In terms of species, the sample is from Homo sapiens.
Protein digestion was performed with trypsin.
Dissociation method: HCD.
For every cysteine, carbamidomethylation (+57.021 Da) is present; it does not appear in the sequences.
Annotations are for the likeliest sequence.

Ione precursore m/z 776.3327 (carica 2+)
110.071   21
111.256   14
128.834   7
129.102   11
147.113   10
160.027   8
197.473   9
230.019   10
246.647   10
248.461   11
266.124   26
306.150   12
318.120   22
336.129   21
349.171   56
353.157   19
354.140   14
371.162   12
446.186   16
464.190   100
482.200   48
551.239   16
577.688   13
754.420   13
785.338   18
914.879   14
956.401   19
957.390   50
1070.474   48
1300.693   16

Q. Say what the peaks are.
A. 147.11 = y1+; 349.17 = y3+; 464.19 = y4+; 551.24 = y5+; 785.34 = y7+; 957.39 = y9+; 1070.47 = y10+; 354.14 = b3+; 482.20 = b4+; 129.10 = y1-H2O+; 446.19 = y4-H2O+; 336.13 = b3-H2O+; 266.12 = internal-HQ; 353.16 = internal-SHQ; 110.07 = imm(H)

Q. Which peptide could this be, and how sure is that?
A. ESHQIGDAYSN(deam)SDK, probability 99%

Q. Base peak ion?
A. m/z 464.190: y4+, the last 4 residues (NSDK), charge 1+.

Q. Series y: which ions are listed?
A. y1, y3, y4, y5, y7, y9 and y10.